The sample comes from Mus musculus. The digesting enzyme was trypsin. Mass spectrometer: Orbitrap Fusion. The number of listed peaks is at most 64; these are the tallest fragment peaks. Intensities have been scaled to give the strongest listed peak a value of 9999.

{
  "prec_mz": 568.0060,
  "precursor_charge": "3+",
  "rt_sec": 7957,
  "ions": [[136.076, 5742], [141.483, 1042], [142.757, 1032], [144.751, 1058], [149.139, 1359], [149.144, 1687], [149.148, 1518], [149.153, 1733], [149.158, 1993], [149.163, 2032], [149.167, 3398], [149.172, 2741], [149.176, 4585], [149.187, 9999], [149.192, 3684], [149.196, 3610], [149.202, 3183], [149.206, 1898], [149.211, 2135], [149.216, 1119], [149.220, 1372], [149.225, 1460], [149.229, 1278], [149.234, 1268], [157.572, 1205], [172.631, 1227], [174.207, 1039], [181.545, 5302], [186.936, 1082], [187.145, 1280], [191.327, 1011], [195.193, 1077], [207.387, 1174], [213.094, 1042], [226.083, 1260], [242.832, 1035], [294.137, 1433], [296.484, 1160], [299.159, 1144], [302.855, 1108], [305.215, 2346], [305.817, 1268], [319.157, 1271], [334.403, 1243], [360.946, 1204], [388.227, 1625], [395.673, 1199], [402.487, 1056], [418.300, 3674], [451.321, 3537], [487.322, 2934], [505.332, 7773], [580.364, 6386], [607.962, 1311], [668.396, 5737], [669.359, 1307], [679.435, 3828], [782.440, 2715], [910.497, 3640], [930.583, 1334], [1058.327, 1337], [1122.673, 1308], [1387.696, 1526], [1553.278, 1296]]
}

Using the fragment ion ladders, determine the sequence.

The precursor ion (m/z 568.0060, charge 3+) has a neutral mass of 1700.996 Da.

For the y series, read from the C-terminus and start from water plus a proton (19.018):
y1 451.321: +432.303 = K(+304.21)
y2 580.364: +129.043 = E
y3 679.435: +99.071 = V
Step from the final y ion to the whole peptide (MH+): 1022.57 = residues left unassigned

With a proton (1.007) as the starting point, the b ladder from the N-terminus reads:
b1 418.300: +417.293 = L/I with the terminal +304.21
b2 505.332: +87.032 = S
b3 668.396: +163.064 = Y
b4 782.440: +114.044 = N
b5 910.497: +128.057 = Q

Across the two ladders, b 910.497 to the complement of y 679.435: 113.08 = L/I

The spectrum is assigned to (tmtpro)-LSYNQLVEK(tmtpro), calculated mass 1700.996 Da. Caveat: nothing in these steps tells L from I.

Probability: 99%
Identified fragments:
| m/z | ion |
|---|---|
| 136.076 | immonium Y |
| 305.215 | intact tag |
| 418.300 | b1 |
| 451.321 | y1 |
| 487.322 | b2-18 |
| 505.332 | b2 |
| 580.364 | y2 |
| 668.396 | b3 |
| 679.435 | y3 |
| 782.440 | b4 |
| 910.497 | b5 |